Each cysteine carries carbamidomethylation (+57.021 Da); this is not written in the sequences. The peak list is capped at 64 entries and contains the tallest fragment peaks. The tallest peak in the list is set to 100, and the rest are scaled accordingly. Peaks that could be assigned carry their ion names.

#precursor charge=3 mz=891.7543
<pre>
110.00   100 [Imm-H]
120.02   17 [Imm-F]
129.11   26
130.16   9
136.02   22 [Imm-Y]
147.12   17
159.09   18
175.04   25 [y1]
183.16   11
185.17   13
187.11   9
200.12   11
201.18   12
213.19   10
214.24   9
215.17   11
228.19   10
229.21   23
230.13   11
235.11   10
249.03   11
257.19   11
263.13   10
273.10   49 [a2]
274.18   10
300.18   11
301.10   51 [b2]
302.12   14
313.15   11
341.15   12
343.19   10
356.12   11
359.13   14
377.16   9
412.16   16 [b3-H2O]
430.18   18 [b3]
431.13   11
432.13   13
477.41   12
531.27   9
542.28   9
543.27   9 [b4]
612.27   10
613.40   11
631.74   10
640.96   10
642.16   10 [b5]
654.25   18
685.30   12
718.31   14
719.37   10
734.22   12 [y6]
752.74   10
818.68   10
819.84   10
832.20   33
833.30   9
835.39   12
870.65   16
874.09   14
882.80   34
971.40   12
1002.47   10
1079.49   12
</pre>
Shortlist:
1) HYEIVFMVHPDQSEQVPGM(+31.99)IER - outside chance
Measured neutral mass: 2672.241 Da

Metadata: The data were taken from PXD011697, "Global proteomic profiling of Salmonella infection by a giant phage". The sample analysed here came from Salmonella phage SPN3US. The sample: material: cells; medium: M9CA medium with glucose. Digestion: trypsin. Spectra were acquired on Orbitrap Fusion Lumos. The fragment scans are low resolution (about ±0.5 m/z).